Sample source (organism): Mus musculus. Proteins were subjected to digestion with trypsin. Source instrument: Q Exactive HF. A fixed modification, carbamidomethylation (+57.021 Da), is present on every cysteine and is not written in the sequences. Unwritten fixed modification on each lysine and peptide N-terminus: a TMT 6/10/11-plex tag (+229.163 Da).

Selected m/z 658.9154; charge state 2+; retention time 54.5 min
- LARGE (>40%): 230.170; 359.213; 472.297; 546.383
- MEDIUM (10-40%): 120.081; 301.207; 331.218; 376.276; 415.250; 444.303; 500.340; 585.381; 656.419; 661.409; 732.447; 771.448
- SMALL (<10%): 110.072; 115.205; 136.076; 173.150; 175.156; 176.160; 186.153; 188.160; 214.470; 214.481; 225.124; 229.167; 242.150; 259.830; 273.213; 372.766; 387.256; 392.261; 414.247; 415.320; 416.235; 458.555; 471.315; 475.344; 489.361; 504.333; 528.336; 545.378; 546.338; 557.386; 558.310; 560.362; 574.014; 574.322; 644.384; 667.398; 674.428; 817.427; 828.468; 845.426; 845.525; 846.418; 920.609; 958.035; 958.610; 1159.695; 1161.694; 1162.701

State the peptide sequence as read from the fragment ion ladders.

Since the precursor at m/z 658.9154 has charge 2+, its neutral mass is 1315.816 Da.

Series: y; read from: C-terminus; start: water plus a proton (19.018):
y1 376.276: +357.258 = K(+229.16)
y2 489.361: +113.085 = L/I
y3 546.383: +57.022 = G
y4 661.409: +115.026 = D
y5 732.447: +71.038 = A
y6 845.525: +113.078 = L/I
y7 958.610: +113.085 = L/I
Remainder from the last y ion to MH+: 358.21 = E with the terminal +229.16

b series, N-terminal residue first, counted from a proton (1.007):
b1 359.213: +358.206 = E with the terminal +229.16
b2 472.297: +113.084 = L/I
b3 585.381: +113.084 = L/I
b4 656.419: +71.038 = A
b5 771.448: +115.029 = D
b6 828.468: +57.020 = G
From the final b ion to the whole peptide (MH+ minus water): 470.34 = maybe K(+229.16) + L/I; order not shown

This spectrum was matched to EIIADGLK, which has a computed mass of 1315.812 Da. The mass differences alone cannot distinguish L from I.

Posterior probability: 99%
Peaks accounted for: 230.170 -> intact tag | 546.383 -> y3+ | 359.213 -> b1+ | 472.297 -> b2+ | 376.276 -> y1+ | 771.448 -> b5+ | 585.381 -> b3+ | 661.409 -> y4+ | 331.218 -> a1+ | 732.447 -> y5+ | 656.419 -> b4+ | 444.303 -> a2+ | 489.361 -> y2+ | 845.525 -> y6+ | 557.386 -> a3+ | 644.384 -> y4-NH3+ | 828.468 -> b6+ | 958.610 -> y7+